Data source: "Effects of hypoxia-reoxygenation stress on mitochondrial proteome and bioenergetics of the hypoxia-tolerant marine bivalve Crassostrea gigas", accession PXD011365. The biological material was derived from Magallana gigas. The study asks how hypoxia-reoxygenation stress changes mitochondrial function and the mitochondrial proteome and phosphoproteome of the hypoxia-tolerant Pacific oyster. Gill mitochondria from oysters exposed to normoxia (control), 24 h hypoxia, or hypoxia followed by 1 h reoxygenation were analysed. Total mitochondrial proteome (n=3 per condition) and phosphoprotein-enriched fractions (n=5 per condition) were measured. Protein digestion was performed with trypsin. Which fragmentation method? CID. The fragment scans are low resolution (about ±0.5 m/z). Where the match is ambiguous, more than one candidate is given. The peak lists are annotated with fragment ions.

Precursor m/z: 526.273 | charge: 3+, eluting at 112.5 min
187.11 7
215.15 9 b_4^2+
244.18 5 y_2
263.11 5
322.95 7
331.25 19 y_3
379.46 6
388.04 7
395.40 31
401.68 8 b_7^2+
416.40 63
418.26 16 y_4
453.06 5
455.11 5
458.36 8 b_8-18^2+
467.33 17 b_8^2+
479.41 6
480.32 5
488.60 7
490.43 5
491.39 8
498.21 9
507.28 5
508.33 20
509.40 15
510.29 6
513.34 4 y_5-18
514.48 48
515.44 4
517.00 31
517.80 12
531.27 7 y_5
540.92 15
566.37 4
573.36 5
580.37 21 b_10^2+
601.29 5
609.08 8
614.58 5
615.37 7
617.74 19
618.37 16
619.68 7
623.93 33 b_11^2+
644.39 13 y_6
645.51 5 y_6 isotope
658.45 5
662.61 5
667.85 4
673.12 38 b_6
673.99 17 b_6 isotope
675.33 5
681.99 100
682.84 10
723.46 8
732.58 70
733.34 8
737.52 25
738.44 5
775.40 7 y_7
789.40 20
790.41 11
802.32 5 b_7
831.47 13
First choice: QKGDMLEMILSSPK
Estimated probability: 99%
Mods: none; Formula: C67H117N17O22S2; Intensity explained: 25%; Backbone bonds with an ion: 8 of 13; Order taken from the database: Q1-D4, M5-L6, P13-K14